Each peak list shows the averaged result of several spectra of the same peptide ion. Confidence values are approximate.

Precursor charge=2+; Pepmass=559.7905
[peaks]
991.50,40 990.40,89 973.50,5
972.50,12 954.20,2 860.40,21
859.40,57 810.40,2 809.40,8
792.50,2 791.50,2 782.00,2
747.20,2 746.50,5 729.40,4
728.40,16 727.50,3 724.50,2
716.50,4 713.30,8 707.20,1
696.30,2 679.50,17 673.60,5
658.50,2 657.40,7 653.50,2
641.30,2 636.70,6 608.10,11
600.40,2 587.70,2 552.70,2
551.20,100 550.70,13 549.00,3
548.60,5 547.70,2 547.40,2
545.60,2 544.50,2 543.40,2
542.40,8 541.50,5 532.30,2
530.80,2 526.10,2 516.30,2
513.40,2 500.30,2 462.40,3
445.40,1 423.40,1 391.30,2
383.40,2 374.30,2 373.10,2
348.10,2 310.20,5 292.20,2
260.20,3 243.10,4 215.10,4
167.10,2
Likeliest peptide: KMMASFLYK (almost certain)
Theoretical neutral mass: 1117.5664 Da | Bond coverage: 7 of 8 | Species: Rattus norvegicus | Order not fixed by the main ion series: S5-F6
Annotation:
ion	m/z
b2-17	243.10
b2	260.20
y2	310.20
b3-18	373.10
b3	391.30
parent-18^2	551.20
y5	657.40
y5 iso1	658.50
b6	696.30
y6	728.40
y6 iso1	729.40
b7-17	792.50
b7	809.40
b7 iso1	810.40
y7	859.40
y7 iso1	860.40
b8	972.50
y8	990.40
y8 iso1	991.50

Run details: organism=Rattus norvegicus. Fragmentation was done with CID. Fragment masses are of low resolution, good to about 0.5 m/z.